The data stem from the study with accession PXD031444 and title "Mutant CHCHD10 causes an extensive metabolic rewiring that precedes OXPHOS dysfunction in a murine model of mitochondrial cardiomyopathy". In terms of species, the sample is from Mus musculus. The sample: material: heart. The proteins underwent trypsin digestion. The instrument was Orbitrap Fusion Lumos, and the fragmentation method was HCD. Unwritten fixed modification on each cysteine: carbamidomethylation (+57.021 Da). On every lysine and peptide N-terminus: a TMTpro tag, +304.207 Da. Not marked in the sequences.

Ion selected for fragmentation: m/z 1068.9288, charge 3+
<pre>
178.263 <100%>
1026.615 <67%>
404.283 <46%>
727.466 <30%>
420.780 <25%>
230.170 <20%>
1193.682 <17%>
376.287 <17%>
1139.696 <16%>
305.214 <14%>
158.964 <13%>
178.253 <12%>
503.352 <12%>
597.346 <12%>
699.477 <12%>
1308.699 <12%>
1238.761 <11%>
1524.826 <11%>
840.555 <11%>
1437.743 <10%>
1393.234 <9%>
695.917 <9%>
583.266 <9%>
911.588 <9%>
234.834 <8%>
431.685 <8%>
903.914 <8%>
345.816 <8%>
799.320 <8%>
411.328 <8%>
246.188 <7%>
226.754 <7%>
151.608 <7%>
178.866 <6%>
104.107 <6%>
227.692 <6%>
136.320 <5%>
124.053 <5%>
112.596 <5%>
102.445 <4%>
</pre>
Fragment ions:
- 1193.68: y7
- 597.35: y7++
- 1308.70: y8 +D
- 1437.74: y9 +E
- 404.28: b1 +V
- 503.35: b2 +V
- 727.47: b4 +E[Dehydrated]L
- 840.56: b5 +L
- 911.59: b6 +A
- 1026.62: b7 +D
- 1139.70: b8 +I
- 1238.76: b9 +V
- 376.29: a1
- 699.48: a4
- 305.21: intact tag
Putative peptide: VVE[Dehydrated]LLADIVQNSSLEDSQIEKER 90%
Modified residues: dehydration on E3; Molecular formula: C127[13C]14H236N32[15N]4O47; Calculated mass: 3203.7535 Da; Error: +3.5 ppm; Share of listed intensity explained: 48%; Backbone bonds with an ion: 11 of 22; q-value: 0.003; From protein: Cytochrome b-c1 complex subunit 1, mitochondrial (Uqcrc1, Q9CZ13); Protein's organism: Mus musculus